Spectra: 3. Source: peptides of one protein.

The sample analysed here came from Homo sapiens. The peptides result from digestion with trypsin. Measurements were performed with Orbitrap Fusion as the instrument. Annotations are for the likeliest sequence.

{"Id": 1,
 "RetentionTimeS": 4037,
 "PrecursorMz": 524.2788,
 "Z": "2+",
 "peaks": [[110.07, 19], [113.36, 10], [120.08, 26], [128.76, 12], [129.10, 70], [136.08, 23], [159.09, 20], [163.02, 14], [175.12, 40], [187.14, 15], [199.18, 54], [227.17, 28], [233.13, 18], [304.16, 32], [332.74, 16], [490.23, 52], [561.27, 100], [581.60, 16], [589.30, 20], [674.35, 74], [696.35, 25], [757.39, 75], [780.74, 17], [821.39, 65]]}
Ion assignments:
y1: 175.12
y2: 304.16
y4: 490.23
y5: 561.27
y6: 674.35
y7: 821.39
b2: 227.17
y7-CH4SO: 757.39
a2: 199.18
Proposed sequence: LLM(+15.99)IAGEER (99%)

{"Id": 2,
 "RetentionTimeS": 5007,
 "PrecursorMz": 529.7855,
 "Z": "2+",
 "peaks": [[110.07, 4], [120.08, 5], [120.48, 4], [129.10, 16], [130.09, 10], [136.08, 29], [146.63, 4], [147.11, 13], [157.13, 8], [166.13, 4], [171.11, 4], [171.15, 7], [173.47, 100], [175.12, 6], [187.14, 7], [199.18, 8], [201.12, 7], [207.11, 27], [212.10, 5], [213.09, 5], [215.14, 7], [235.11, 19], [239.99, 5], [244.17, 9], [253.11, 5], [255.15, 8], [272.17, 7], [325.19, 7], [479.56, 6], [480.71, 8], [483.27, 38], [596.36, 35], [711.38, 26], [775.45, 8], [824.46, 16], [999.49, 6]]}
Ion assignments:
y1: 175.12
y2: 272.17
y4: 483.27
y5: 596.36
y6: 711.38
y7: 824.46
b2: 235.11
y2-NH3: 255.15
a2: 207.11
internal-PN: 212.10
internal-IPN: 325.19
imm Y: 136.08
Proposed sequence: AYLDIPNPR (99%)

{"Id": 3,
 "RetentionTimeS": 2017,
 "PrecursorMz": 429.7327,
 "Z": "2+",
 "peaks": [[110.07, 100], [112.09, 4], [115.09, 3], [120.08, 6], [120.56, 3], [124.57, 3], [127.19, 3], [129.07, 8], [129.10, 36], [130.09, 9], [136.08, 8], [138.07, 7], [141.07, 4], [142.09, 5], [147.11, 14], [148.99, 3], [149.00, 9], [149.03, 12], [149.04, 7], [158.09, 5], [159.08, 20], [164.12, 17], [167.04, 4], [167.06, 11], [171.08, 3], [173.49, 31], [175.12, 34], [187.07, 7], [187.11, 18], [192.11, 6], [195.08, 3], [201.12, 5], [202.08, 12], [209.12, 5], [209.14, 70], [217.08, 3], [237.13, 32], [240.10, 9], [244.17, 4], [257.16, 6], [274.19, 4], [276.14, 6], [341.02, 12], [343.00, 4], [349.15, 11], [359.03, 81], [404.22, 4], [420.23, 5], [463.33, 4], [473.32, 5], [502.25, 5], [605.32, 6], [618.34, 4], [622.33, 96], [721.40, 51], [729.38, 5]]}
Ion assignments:
y1: 175.12
y2: 274.19
y5: 622.33
y6: 721.40
b2: 237.13
y1-NH3: 158.09
y2-NH3: 257.16
a2: 209.14
internal-VS: 187.11
internal-SN: 202.08
internal-SNF: 349.15
imm H: 110.07
imm R-NH3: 112.09
imm F: 120.08
Proposed sequence: HVSNFVR (90%)

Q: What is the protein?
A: Citron Rho-interacting kinase (CIT, O14578).